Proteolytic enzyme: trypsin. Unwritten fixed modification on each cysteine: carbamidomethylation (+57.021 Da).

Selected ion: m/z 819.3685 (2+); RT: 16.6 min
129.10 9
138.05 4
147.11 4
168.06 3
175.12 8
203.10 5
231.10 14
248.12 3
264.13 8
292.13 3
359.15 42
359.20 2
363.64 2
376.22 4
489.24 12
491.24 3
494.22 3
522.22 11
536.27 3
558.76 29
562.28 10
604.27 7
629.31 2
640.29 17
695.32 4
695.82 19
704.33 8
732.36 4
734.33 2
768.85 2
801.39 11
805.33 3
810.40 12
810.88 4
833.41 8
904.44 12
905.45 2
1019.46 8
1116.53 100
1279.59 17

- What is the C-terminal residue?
  Arginine [R].

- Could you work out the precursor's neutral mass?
  By the relation M = (m/z − 1.00728) × 2, M is 1636.722 Da.

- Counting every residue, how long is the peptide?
  Residue count: 14.

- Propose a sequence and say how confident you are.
  TEQYPDATKDEQGR
Estimated confidence: 90%

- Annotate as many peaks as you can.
  - 175.12: y1
- 203.10: a2
- 231.10: b2
- 264.13: int QY-CO
- 292.13: int QY
- 359.15: b3
- 489.24: y4
- 494.22: a4
- 522.22: b4
- 558.76: y10++
- 604.27: y5
- 640.29: y11++
- 695.32: y12-H2O++
- 695.82: y12-NH3++
- 704.33: y12++
- 732.36: y6
- 768.85: y13++
- 805.33: b7
- 833.41: y7
- 904.44: y8
- 1019.46: y9
- 1116.53: y10
- 1279.59: y11

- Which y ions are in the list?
  y1, y4, y5, y6, y7, y8, y9, y10, y11, y12 and y13.

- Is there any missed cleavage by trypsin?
  Count: 1. Location: after K9.